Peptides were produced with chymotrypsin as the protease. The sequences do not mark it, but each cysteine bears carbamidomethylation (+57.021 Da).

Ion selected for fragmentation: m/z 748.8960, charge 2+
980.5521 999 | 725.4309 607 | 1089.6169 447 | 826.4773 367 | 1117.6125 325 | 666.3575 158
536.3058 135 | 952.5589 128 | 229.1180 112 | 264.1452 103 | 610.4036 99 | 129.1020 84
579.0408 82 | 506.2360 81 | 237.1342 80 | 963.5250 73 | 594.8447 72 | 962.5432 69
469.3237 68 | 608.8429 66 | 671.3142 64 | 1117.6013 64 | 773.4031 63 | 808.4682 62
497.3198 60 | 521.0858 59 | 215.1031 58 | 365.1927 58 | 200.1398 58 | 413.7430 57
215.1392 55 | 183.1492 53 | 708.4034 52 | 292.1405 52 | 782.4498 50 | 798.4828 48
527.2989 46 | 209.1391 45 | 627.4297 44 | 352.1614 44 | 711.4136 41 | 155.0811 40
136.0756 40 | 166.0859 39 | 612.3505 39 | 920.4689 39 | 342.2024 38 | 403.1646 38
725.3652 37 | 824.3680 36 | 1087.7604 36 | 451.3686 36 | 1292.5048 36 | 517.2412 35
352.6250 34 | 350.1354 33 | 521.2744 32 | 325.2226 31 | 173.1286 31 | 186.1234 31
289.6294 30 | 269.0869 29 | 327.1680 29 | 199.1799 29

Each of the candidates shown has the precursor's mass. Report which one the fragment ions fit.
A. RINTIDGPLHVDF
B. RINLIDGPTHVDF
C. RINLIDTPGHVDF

C.

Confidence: firm, 99%
Interpreted peaks:
155.0811 → int PG
166.0859 → y1
209.1391 → int HV-CO
215.1031 → int VD
229.1180 → int ID
237.1342 → int HV
292.1405 → int PGH
342.2024 → int LID
352.1614 → int HVD
413.7430 → b7++
469.3237 → a4
497.3198 → b4
506.2360 → int PGHVD
517.2412 → y4
608.8429 → b11++
610.4036 → b5
666.3575 → b12++
671.3142 → y6
708.4034 → b6-NH3
725.4309 → b6
798.4828 → a7
808.4682 → b7-H2O
826.4773 → b7
952.5589 → a9
962.5432 → b9-H2O
963.5250 → b9-NH3
980.5521 → b9
1089.6169 → a10
1117.6125 → b10